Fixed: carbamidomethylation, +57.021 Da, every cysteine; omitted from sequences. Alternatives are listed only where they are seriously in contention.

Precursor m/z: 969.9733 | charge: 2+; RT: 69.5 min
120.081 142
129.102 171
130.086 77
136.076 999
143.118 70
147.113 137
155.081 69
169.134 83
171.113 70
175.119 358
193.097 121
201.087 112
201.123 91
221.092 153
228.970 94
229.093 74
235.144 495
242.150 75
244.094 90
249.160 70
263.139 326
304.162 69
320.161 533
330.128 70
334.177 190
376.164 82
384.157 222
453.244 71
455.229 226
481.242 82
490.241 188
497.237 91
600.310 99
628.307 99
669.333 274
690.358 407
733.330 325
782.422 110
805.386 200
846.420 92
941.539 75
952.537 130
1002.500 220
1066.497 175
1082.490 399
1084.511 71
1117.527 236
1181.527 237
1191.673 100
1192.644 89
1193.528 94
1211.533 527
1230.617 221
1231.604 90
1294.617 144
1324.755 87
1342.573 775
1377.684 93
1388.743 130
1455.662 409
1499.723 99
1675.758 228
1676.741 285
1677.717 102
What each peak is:
175.119  y1
733.330  y6
846.420  y7
1066.497  y9
1181.527  y10
1294.617  y11
669.333  y6-CH4SO
782.422  y7-CH4SO
1002.500  y9-CH4SO
1117.527  y10-CH4SO
1230.617  y11-CH4SO
1377.684  y12-CH4SO
481.242  b5-NH3
628.307  b6-NH3
129.102  a2
334.177  int. GYL
376.164  int. NNF
120.081  imm(F)
136.076  imm(Y)
First choice: VGINNFLN(+0.98)GYLPAENM(+15.99)R - fairly confident or VGINNFLN(+0.98)GYLP(+15.99)AENMR - doubtful
Too few site-determining ions to place the modification firmly.
Modifications: deamidation on N8 and oxidation on M16
Matched intensity: 34%
Precursor neutral mass: 1937.932 Da
Order not fixed by the main ion series: V1-F6, G9-Y10, P12-M16

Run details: Proteolysis: trypsin. Instrument used: Orbitrap Exploris 480. Fragmentation used: HCD.